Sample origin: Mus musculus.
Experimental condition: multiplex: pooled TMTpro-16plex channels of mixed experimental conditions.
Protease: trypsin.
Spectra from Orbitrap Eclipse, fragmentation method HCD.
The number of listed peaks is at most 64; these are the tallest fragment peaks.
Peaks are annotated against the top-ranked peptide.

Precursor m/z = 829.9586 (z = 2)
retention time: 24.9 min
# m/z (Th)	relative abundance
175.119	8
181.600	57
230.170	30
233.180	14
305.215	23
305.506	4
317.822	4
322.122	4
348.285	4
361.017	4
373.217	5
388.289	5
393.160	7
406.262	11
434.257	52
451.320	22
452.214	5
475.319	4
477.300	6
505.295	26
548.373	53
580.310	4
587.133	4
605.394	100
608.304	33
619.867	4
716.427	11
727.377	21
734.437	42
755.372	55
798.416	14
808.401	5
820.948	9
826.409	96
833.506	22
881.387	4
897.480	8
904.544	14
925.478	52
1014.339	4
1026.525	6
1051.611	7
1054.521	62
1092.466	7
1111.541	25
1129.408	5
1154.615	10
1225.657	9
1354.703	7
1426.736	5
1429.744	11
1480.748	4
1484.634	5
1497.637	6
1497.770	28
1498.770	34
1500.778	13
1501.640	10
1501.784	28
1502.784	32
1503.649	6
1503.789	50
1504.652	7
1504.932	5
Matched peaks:
m/z 451.320: y_1
m/z 548.373: y_2
m/z 605.394: y_3
m/z 734.437: y_4
m/z 833.506: y_5
m/z 904.544: y_6
m/z 1051.611: y_7
m/z 1154.615: y_8
m/z 1225.657: y_9
m/z 434.257: b_1
m/z 505.295: b_2
m/z 608.304: b_3
m/z 755.372: b_4
m/z 826.409: b_5
m/z 925.478: b_6
m/z 1054.521: b_7
m/z 1111.541: b_8
m/z 716.427: y_4-H2O
m/z 808.401: b_5-H2O
m/z 406.262: a_1
m/z 477.300: a_2
m/z 580.310: a_3
m/z 727.377: a_4
m/z 798.416: a_5
m/z 897.480: a_6
m/z 1026.525: a_7
m/z 820.948: prec-H2O(2+)
m/z 322.122: int ACF
m/z 393.160: int ACFA
m/z 305.215: tag ion
Proposed peptide: [TMTpro]-EACFAVEGPK[TMTpro]
Conf.: 0.99
Modified residues: a TMTpro tag on the N-terminus and a TMTpro tag on K10; Formula: C62[13C]14H121N13[15N]4O21S; Theoretical neutral mass: 1657.8995 Da; Share of listed intensity explained: 66%; Cleavages seen: 9 of 9; Protein: Albumin (ALB, P02769); Stretches of unproven order: none